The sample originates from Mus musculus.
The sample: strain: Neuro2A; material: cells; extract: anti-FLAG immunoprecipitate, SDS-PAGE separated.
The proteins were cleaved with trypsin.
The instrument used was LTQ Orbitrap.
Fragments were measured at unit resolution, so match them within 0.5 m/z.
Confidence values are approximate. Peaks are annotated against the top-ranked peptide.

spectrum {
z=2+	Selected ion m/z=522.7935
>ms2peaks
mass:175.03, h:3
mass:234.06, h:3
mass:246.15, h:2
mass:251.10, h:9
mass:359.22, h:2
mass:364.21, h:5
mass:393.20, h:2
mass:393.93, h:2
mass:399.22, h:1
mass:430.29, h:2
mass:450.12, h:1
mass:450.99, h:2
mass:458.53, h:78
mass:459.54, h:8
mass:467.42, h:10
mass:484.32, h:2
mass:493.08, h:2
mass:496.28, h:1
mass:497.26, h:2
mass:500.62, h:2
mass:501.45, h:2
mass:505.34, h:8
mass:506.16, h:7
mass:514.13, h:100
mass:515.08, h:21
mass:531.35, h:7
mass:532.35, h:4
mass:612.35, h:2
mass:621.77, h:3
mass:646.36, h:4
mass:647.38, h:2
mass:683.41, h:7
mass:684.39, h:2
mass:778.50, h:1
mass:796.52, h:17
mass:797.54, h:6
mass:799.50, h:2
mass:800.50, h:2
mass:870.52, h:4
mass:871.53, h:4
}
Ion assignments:
* 175.03 = y1 +R
* 246.15 = y2 +A
* 359.22 = y3 +L
* 531.35 = y5 +TA
* 646.36 = y6 +D
* 458.53 = y8++ +LR
* 799.50 = b7
* 870.52 = b8 +A
* 496.28 = b4-H2O
* 514.13 = parent-H2O++
Hits:
#1 ELRDTALAR [99%]
Modifications: none
Mass error: +0.1 ppm
Matched intensity: 59%
Bonds covered: 6 of 8
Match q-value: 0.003
Protein match: PDZ domain-containing protein 8 (Pdzd8, B9EJ80)
Residues: 107-115
Protein's organism: Mus musculus
Observed mass: 1043.572 Da
Order not shown by the fragments: L2-R3, T5-A6